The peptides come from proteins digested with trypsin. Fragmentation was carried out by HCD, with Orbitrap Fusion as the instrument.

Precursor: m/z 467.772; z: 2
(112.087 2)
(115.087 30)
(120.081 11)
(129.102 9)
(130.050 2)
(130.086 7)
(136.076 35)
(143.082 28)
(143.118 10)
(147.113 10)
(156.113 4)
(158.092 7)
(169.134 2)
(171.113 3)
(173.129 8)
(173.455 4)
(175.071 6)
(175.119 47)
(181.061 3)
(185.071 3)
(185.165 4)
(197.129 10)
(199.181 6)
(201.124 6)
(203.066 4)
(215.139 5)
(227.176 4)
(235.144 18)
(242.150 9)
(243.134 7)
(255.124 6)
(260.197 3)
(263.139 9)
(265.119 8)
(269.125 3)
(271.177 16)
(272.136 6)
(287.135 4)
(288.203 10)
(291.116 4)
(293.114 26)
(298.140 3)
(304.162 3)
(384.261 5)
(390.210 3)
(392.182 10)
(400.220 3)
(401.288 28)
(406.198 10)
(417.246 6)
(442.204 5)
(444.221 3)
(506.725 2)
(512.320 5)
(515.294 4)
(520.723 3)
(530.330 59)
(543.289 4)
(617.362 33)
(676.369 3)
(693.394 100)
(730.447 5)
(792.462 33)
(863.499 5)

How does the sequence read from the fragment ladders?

The 2+ precursor at m/z 467.772 corresponds to a neutral mass of 933.529 Da.

y fragments, read from the C-terminus, starting with one water and one proton (19.018):
y1 175.119: +156.101 = R
y2 288.203: +113.084 = L/I
y3 401.288: +113.085 = L/I
y4 530.330: +129.042 = E
y5 693.394: +163.064 = Y
y6 792.462: +99.068 = V
y7 863.499: +71.037 = A
Remaining mass between the last y ion and MH+: 71.04 = A

Take a proton (1.007) as the start and read the b series from the N-terminus:
b2 143.082: +142.075 = a gap consistent with A + A
b3 242.150: +99.068 = V

Peptide: AAVYEIIR | calculated mass: 933.528 Da. These steps cannot tell L from I.

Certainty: secure, 99%
Peak identities:
R-17 immonium	112.09
a(2)	115.09
Y immonium	136.08
b(2)	143.08
internal-AV-28	143.12
y(1)-17	158.09
internal-AV	171.11
y(1)	175.12
internal-II-28	199.18
internal-EI-28	215.14
internal-II	227.18
internal-VY-28	235.14
b(3)	242.15
internal-EI	243.13
internal-VY	263.14
internal-YE-28	265.12
y(2)-17	271.18
y(2)	288.20
internal-YE	293.11
y(3)-17	384.26
internal-VYE	392.18
y(3)	401.29
internal-YEI	406.20
y(4)-18	512.32
y(4)	530.33
y(5)-17	676.37
y(5)	693.39
y(6)	792.46
y(7)	863.50